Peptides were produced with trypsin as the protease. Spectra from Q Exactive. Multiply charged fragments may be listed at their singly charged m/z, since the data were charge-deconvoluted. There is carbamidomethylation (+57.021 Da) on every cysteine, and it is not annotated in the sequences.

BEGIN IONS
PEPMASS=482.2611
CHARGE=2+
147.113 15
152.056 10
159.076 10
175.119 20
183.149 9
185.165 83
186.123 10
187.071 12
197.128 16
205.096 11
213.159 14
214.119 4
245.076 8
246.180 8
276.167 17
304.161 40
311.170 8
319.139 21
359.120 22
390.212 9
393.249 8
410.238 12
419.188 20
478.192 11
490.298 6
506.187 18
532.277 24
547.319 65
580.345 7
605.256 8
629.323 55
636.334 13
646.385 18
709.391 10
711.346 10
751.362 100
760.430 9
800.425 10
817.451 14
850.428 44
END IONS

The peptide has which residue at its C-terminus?
K (lysine).

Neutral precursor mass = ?
962.508 Da, where the mass equals 2 times (m/z − 1.00728).

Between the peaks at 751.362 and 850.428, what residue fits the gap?
Here the gap is 99.066, a match for valine (V) with its residue mass of 99.068.

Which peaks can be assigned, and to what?
  147.113 y1 +K
  246.180 y2 +V
  393.249 y3 +F
  636.334 y5 +EN
  751.362 y6 +D
  850.428 y7 +V
  213.159 b2 +IV
  185.165 a2
  359.120 int(DEN)
  506.187 int(DENF)

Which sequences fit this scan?
IVDENFVK - 0.99

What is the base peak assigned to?
That peak, m/z 751.362, is y6: the last 6 residues (DENFVK), charge 1+.

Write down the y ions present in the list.
y1, y2, y3, y5, y6 and y7.